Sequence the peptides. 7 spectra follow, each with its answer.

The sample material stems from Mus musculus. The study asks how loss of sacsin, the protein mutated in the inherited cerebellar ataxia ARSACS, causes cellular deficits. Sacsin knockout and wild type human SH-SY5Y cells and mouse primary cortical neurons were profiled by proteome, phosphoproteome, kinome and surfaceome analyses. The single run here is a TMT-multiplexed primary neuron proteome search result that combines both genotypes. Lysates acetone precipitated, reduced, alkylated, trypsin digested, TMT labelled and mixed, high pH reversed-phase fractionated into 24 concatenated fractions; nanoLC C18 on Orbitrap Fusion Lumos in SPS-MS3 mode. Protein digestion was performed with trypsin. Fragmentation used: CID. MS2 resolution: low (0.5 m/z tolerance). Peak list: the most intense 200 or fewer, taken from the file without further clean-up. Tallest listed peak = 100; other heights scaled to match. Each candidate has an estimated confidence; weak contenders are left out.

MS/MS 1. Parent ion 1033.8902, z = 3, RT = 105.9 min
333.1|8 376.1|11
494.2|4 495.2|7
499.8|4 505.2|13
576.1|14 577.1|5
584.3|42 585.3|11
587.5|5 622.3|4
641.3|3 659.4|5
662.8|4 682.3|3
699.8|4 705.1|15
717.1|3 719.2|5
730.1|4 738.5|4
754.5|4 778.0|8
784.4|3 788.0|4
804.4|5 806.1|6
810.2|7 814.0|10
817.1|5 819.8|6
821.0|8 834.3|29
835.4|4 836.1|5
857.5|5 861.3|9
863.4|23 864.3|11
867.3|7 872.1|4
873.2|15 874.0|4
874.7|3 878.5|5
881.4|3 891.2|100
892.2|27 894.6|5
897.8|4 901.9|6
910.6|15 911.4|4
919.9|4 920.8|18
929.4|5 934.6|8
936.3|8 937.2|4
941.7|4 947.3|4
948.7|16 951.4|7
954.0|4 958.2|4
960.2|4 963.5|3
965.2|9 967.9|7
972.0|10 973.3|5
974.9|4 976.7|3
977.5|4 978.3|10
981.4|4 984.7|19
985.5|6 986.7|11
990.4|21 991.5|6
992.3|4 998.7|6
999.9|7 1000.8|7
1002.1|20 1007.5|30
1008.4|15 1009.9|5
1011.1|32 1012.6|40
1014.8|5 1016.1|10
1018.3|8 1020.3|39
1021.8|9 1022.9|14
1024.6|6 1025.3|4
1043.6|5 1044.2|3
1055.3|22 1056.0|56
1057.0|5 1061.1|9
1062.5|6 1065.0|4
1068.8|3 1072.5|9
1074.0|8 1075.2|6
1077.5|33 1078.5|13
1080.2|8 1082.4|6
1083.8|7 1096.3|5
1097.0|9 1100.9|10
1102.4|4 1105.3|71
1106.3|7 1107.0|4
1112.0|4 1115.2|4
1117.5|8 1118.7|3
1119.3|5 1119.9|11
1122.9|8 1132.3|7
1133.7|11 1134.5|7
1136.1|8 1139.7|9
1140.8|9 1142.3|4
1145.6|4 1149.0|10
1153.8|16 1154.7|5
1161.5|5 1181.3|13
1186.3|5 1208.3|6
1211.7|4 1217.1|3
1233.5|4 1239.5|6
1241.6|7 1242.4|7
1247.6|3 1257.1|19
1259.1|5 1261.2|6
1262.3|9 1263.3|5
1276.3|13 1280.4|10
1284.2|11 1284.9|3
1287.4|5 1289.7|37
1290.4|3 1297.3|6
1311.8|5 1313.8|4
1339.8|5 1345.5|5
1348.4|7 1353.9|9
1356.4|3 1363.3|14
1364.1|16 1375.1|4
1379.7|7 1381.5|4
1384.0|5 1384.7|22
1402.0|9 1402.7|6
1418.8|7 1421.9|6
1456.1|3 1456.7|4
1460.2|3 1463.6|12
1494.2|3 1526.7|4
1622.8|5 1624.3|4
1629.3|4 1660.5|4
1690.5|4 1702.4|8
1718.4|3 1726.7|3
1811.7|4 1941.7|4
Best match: [TMT6plex]-LLQPGPLEPLGGPGAVLEAAVGEENEGTR, probability 0.99
Cleavages seen: 15 of 28; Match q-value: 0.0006
Fragment annotation: [(333.1, "y_3 +GTR"), (576.1, "y_5 +NE"), (705.1, "y_6 +E"), (834.3, "y_7 +E"), (891.2, "y_8 +G"), (990.4, "y_9 +V"), (584.3, "b_3 +[TMT6plex]-LLQ"), (738.5, "b_5 +PG"), (948.7, "b_7 +PL"), (1077.5, "b_8 +E"), (814.0, "b_15(2+)"), (863.4, "b_16(2+) +V"), (984.7, "b_18(2+) +LE"), (1020.3, "b_19(2+) +A"), (1056.0, "b_20(2+) +A"), (1105.3, "b_21(2+) +V"), (1133.7, "b_22(2+) +G"), (1463.6, "b_28(2+)"), (873.2, "y_8-H2O"), (1011.1, "b_19-H2O(2+)"), (1384.7, "b_12-NH3 or b_26(2+)"), (577.1, "y_5 iso1"), (585.3, "b_3 iso1"), (892.2, "y_8 iso1"), (991.5, "y_9 iso1"), (1078.5, "b_8 iso1")]

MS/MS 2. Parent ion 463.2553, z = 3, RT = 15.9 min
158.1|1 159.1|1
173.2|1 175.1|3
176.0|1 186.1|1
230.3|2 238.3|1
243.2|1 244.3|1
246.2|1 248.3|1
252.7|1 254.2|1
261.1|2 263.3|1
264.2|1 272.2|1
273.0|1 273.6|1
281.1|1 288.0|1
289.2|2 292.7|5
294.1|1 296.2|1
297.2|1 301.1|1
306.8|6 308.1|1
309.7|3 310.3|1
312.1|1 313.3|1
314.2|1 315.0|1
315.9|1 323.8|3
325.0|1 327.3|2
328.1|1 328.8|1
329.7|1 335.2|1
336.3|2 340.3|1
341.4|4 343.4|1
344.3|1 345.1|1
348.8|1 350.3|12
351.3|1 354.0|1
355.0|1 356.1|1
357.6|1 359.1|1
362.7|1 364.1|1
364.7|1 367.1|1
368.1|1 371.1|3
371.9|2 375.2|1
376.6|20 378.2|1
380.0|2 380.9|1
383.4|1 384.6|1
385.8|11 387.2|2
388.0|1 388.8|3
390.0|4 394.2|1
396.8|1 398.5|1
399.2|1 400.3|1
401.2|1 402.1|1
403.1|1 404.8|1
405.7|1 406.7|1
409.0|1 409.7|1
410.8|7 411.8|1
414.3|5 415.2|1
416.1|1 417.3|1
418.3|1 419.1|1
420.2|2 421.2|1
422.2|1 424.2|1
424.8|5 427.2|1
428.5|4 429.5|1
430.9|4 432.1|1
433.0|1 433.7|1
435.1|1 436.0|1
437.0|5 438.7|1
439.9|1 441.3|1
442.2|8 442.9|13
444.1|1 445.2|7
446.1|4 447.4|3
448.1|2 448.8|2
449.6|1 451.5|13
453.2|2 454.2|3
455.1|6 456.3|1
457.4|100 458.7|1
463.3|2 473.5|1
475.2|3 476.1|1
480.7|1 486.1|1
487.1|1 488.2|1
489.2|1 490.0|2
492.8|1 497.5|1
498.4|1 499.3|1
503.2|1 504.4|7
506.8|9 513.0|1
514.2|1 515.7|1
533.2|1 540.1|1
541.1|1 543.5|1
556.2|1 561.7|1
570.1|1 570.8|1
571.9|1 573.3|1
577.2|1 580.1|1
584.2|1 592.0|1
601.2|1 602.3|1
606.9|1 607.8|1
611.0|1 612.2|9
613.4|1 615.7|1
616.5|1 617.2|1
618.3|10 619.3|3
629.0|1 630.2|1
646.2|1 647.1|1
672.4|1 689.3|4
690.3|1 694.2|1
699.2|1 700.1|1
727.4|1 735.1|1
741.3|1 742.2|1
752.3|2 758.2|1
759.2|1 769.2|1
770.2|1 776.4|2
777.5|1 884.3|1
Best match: [TMT6plex]-NMHSANQK[TMT6plex], probability 0.99
Cleavages seen: 6 of 7; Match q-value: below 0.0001
Fragment annotation: [(504.4, "y_2 +QK[TMT6plex]"), (618.3, "y_3 +N"), (309.7, "y_3(2+)"), (689.3, "y_4 +A"), (776.4, "y_5 +S"), (388.8, "y_5(2+)"), (475.2, "b_2 +[TMT6plex]-NM"), (612.2, "b_3 +H"), (350.3, "b_4(2+) +S"), (385.8, "b_5(2+) +A"), (442.9, "b_6(2+) +N"), (506.8, "b_7(2+) +Q"), (376.6, "b_5-H2O(2+)"), (476.1, "b_2 iso1"), (613.4, "b_3 iso1"), (619.3, "y_3 iso1"), (690.3, "y_4 iso1"), (777.5, "y_5 iso1")]

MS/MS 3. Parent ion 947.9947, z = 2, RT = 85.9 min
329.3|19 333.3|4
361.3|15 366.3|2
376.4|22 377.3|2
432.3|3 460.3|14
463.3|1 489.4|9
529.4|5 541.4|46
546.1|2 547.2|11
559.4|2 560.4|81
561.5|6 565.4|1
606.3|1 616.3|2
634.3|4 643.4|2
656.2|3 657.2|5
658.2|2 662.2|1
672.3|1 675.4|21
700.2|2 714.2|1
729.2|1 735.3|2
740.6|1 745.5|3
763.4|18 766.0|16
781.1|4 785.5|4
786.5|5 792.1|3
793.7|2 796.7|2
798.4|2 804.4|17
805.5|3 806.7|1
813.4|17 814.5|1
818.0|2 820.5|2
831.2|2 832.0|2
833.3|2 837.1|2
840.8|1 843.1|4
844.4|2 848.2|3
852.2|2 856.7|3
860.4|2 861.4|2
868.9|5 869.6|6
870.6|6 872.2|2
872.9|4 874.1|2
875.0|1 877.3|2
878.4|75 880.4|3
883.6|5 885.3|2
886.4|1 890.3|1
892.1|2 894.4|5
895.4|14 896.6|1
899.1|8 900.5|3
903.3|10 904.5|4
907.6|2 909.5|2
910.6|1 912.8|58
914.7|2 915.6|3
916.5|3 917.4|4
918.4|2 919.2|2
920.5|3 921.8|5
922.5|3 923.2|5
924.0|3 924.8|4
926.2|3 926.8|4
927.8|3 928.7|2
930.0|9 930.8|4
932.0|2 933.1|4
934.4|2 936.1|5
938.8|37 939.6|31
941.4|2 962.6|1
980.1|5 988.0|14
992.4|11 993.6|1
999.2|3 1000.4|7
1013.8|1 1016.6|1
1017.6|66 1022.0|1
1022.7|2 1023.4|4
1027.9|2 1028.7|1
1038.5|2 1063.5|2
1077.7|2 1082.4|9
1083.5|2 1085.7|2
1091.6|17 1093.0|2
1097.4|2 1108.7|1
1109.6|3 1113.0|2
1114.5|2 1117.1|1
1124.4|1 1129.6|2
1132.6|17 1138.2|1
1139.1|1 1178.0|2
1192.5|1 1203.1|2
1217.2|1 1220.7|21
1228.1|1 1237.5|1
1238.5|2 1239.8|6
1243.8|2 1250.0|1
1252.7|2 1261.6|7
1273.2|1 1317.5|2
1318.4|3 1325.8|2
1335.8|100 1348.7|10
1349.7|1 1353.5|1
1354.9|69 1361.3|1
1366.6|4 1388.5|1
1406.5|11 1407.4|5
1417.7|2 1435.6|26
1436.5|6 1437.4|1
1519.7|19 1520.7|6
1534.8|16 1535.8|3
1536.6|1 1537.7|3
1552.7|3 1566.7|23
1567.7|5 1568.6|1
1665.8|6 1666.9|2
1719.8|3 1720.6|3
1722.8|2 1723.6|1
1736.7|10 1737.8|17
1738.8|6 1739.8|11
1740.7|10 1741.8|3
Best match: [TMT6plex]-MVSSEDNVEDALK[TMT6plex], probability 0.99
Cleavages seen: 12 of 12; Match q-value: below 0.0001
Fragment annotation: [(376.4, "y_1 +K[TMT6plex]"), (489.4, "y_2 +L"), (560.4, "y_3 +A"), (675.4, "y_4 +D"), (804.4, "y_5 +E"), (1017.6, "y_7 +NV"), (1132.6, "y_8 +D"), (1261.6, "y_9 +E"), (1348.7, "y_10 +S"), (1435.6, "y_11 +S"), (1534.8, "y_12 +V"), (361.3, "b_1 +[TMT6plex]-M"), (460.3, "b_2 +V"), (547.2, "b_3 +S"), (634.3, "b_4 +S"), (763.4, "b_5 +E"), (878.4, "b_6 +D"), (992.4, "b_7 +N"), (1091.6, "b_8 +V"), (1220.7, "b_9 +E"), (1335.8, "b_10 +D"), (1406.5, "b_11 +A"), (1519.7, "b_12 +L"), (786.5, "y_5-H2O"), (1417.7, "y_11-H2O"), (529.4, "b_3-H2O"), (616.3, "b_4-H2O"), (333.3, "a_1"), (432.3, "a_2"), (1063.5, "a_8"), (938.8, "prec-H2O(2+)"), (377.3, "y_1 iso1"), (561.5, "y_3 iso1"), (805.5, "y_5 iso1"), (1349.7, "y_10 iso1"), (1407.4, "b_11 iso1"), (1436.5, "y_11 iso1"), (1520.7, "b_12 iso1"), (1535.8, "y_12 iso1")]

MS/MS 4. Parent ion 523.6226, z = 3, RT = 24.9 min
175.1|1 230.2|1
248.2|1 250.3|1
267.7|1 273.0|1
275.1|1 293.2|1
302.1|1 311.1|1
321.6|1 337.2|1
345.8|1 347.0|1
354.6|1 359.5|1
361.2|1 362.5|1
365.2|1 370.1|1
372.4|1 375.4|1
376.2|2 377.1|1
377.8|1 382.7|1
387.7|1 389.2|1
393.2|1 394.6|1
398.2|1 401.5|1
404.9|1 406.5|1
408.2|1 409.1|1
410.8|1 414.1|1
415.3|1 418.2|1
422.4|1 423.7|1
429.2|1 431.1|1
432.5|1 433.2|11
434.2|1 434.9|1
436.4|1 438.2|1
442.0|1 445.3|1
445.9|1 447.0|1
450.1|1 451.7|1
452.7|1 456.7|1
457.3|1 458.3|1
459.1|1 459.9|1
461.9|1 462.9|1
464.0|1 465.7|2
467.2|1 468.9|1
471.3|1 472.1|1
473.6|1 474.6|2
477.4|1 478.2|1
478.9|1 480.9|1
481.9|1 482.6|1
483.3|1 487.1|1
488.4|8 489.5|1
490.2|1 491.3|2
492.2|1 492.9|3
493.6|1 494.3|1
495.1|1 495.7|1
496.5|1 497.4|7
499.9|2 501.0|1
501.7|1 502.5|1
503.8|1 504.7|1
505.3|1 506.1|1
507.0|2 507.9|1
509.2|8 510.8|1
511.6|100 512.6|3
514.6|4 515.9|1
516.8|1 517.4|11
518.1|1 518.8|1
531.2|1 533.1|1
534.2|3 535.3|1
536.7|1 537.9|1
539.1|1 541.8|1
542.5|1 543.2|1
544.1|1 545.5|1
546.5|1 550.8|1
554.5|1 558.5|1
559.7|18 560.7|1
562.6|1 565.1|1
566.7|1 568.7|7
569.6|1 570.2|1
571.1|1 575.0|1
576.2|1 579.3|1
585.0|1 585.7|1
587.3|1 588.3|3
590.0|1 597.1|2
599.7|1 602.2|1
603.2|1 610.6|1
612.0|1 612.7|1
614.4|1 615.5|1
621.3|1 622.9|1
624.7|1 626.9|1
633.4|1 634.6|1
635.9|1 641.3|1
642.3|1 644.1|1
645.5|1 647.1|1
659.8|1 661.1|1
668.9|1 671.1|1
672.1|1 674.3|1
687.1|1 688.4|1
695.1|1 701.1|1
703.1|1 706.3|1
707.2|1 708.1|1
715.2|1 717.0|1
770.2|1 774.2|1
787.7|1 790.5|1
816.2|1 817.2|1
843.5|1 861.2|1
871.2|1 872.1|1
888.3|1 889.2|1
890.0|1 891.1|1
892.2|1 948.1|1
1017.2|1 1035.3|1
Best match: [TMT6plex]-AIEGSSSSSTGK[TMT6plex], probability 0.90
Cleavages seen: 2 of 11; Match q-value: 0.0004
Fragment annotation: [(433.2, "y_2 +GK[TMT6plex]"), (534.2, "y_3 +T"), (568.7, "b_10(2+)"), (465.7, "b_8-H2O(2+)"), (509.2, "b_9-H2O(2+)"), (559.7, "b_10-H2O(2+)"), (588.3, "b_11-H2O(2+)"), (434.2, "y_2 iso1"), (535.3, "y_3 iso1")]

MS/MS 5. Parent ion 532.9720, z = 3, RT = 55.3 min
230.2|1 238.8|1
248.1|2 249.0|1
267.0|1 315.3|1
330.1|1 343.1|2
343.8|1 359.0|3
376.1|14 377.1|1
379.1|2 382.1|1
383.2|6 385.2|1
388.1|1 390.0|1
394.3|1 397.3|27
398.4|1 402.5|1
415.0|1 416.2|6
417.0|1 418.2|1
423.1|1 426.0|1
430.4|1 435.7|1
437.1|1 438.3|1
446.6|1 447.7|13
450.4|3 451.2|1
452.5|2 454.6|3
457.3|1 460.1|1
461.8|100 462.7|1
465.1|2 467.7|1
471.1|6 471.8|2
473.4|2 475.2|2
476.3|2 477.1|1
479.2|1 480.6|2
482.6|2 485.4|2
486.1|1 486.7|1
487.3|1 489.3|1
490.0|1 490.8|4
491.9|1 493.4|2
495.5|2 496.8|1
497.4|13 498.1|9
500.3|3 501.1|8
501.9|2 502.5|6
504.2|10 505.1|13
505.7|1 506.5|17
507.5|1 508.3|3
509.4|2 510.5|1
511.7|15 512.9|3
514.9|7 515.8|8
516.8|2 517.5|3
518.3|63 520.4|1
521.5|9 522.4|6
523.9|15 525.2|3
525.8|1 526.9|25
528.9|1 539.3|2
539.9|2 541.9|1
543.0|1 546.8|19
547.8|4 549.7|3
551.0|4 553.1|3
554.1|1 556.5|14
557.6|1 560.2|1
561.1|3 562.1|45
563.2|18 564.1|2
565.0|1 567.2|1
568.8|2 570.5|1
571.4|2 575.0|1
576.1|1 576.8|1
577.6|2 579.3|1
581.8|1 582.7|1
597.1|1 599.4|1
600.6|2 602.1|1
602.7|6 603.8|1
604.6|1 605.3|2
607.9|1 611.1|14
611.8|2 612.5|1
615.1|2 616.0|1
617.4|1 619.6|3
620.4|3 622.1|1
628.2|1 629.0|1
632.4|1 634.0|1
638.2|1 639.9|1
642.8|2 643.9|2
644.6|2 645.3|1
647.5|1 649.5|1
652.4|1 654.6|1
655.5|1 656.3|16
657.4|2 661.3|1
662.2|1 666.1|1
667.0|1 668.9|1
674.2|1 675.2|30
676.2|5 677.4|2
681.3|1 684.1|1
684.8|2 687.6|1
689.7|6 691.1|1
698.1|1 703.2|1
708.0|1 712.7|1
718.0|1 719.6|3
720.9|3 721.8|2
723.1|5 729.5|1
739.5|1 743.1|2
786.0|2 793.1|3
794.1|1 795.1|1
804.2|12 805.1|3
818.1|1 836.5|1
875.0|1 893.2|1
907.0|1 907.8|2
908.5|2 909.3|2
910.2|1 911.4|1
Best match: [TMT6plex]-EPSLHEIGEK[TMT6plex], probability 0.99
Cleavages seen: 6 of 9; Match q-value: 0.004
Fragment annotation: [(376.1, "y_1 +K[TMT6plex]"), (505.1, "y_2 +E"), (562.1, "y_3 +G"), (675.2, "y_4 +I"), (804.2, "y_5 +E"), (471.1, "y_6(2+) +H"), (656.3, "b_4"), (397.3, "b_5(2+) +H"), (461.8, "b_6(2+) +E"), (518.3, "b_7(2+) +I"), (546.8, "b_8(2+) +G"), (526.9, "prec-H2O(3+)"), (377.1, "y_1 iso1"), (563.2, "y_3 iso1"), (657.4, "b_4 iso1"), (676.2, "y_4 iso1"), (805.1, "y_5 iso1")]

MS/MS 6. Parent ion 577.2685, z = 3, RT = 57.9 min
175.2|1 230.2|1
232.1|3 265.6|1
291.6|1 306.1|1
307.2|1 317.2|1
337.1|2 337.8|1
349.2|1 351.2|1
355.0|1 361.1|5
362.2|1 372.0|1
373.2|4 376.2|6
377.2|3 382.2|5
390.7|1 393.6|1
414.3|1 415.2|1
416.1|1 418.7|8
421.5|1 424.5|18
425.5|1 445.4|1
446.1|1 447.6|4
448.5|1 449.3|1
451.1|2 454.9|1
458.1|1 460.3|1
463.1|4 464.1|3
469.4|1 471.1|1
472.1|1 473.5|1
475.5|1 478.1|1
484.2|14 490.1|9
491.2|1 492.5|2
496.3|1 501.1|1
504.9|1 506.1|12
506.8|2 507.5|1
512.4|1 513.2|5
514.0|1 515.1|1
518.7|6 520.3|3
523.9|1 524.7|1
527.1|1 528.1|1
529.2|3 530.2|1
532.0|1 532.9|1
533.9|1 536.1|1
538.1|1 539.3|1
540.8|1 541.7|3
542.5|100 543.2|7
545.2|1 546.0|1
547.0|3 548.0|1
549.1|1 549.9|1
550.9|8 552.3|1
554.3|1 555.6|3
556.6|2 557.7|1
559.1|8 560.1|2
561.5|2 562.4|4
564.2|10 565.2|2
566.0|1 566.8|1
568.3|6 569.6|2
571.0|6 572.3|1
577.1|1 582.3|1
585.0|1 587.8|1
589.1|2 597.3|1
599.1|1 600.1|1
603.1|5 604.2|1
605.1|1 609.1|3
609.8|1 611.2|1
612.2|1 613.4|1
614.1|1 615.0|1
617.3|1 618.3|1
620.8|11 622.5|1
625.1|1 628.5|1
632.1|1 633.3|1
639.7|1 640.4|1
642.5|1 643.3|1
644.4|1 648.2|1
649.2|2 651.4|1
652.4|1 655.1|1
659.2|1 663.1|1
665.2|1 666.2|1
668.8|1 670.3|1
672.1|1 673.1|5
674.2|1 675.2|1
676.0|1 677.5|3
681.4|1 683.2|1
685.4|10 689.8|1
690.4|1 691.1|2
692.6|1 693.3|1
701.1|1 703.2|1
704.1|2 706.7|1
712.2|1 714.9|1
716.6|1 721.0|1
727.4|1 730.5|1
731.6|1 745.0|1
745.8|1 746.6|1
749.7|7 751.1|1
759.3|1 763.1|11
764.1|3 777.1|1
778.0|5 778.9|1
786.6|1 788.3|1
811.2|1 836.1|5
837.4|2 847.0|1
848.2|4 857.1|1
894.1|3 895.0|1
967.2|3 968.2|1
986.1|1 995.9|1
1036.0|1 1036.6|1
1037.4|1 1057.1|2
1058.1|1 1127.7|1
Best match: [TMT6plex]-SPVC[Carbamidomethyl]YMC[Carbamidomethyl]LEEGR, probability 0.99
Cleavages seen: 8 of 11; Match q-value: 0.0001
Fragment annotation: [(232.1, "y_2 +GR"), (361.1, "y_3 +E"), (490.1, "y_4 +E"), (603.1, "y_5 +L"), (763.1, "y_6 +C[Carbamidomethyl]"), (382.2, "y_6(2+)"), (894.1, "y_7 +M"), (447.6, "y_7(2+)"), (1057.1, "y_8 +Y"), (529.2, "y_8(2+)"), (609.1, "y_9(2+) +C[Carbamidomethyl]"), (513.2, "b_3 +[TMT6plex]-SPV"), (673.1, "b_4 +C[Carbamidomethyl]"), (836.1, "b_5 +Y"), (967.2, "b_6 +M"), (484.2, "b_6(2+)"), (564.2, "b_7(2+) +C[Carbamidomethyl]"), (620.8, "b_8(2+) +L"), (685.4, "b_9(2+) +E"), (749.7, "b_10(2+) +E"), (362.2, "y_3 iso1"), (491.2, "y_4 iso1"), (514.0, "b_3 iso1"), (604.2, "y_5 iso1"), (674.2, "b_4 iso1"), (764.1, "y_6 iso1"), (895.0, "y_7 iso1"), (968.2, "b_6 iso1"), (1058.1, "y_8 iso1")]

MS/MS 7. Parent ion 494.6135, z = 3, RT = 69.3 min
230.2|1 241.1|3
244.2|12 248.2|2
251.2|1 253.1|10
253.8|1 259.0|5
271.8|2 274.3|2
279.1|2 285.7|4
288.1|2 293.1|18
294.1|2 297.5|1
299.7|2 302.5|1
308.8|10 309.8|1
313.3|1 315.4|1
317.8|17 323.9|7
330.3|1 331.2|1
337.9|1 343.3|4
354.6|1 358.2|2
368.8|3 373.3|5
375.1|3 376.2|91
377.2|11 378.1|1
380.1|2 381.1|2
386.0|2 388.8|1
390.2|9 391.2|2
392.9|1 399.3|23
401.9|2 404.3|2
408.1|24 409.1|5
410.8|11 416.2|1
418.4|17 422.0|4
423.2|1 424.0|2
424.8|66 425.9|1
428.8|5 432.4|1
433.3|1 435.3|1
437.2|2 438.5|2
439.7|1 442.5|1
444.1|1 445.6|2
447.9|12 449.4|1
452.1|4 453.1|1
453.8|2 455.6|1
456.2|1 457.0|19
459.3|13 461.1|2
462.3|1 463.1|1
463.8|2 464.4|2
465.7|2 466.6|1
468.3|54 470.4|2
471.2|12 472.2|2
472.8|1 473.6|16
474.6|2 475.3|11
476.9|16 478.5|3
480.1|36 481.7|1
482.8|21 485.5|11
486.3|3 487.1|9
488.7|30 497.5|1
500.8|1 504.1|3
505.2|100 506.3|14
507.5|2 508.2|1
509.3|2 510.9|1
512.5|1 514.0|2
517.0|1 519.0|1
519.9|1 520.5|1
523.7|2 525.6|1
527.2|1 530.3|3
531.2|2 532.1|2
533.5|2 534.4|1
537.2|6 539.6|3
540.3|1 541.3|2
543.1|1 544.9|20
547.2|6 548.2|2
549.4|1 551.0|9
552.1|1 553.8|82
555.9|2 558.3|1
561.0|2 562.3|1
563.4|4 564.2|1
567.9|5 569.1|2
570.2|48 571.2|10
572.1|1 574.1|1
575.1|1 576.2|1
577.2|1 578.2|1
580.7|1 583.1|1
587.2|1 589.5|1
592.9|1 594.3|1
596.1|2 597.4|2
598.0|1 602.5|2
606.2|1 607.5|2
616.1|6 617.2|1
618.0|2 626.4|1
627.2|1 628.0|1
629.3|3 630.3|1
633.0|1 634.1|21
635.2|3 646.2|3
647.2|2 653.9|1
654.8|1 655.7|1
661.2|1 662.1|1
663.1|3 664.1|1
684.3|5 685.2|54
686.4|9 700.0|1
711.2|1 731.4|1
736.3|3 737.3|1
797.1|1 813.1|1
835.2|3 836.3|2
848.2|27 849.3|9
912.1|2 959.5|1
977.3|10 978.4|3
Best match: [TMT6plex]-QLVDYEEK[TMT6plex], probability 0.99
Cleavages seen: 6 of 7; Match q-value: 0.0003
Fragment annotation: [(376.2, "y_1 +K[TMT6plex]"), (505.2, "y_2 +E"), (253.1, "y_2(2+)"), (634.1, "y_3 +E"), (317.8, "y_3(2+)"), (399.3, "y_4(2+) +Y"), (457.0, "y_5(2+) +D"), (471.2, "b_2 +[TMT6plex]-QL"), (570.2, "b_3 +V"), (685.2, "b_4 +D"), (848.2, "b_5 +Y"), (424.8, "b_5(2+)"), (977.3, "b_6 +E"), (553.8, "b_7(2+) +E"), (487.1, "y_2-H2O"), (390.2, "y_4-H2O(2+)"), (480.1, "b_6-H2O(2+)"), (544.9, "b_7-H2O(2+)"), (488.7, "prec-H2O(3+)"), (377.2, "y_1 iso1"), (472.2, "b_2 iso1"), (571.2, "b_3 iso1"), (635.2, "y_3 iso1"), (686.4, "b_4 iso1"), (849.3, "b_5 iso1"), (978.4, "b_6 iso1")]